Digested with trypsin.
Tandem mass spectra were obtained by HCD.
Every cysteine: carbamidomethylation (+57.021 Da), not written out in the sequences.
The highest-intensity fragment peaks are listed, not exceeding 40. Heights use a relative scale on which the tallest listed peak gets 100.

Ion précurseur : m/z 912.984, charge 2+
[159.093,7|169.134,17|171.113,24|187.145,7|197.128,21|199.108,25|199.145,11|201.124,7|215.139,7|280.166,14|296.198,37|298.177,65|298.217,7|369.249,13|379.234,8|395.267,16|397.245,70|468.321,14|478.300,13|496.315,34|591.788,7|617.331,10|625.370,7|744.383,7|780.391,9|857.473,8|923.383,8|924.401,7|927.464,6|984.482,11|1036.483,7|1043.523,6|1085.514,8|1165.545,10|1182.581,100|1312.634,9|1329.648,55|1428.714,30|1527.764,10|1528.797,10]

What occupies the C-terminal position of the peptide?
Lysine, written K.

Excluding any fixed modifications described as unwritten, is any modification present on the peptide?
No, none.

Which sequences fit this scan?
TPVVVFPTGFYNNEIK - 0.99

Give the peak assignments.
169.134 = int. PV-CO; 171.113 = a2; 197.128 = int. PV; 199.108 = b2; 199.145 = int. VV; 280.166 = b3-H2O; 296.198 = int. PVV; 298.177 = b3; 369.249 = a4; 379.234 = b4-H2O; 395.267 = int. PVVV; 397.245 = b4; 468.321 = a5; 478.300 = b5-H2O; 496.315 = b5; 591.788 = y10^2; 617.331 = y5; 625.370 = b6-H2O; 780.391 = y6; 927.464 = y7; 984.482 = y8; 1165.545 = y10-NH3; 1182.581 = y10; 1312.634 = y11-NH3; 1329.648 = y11; 1428.714 = y12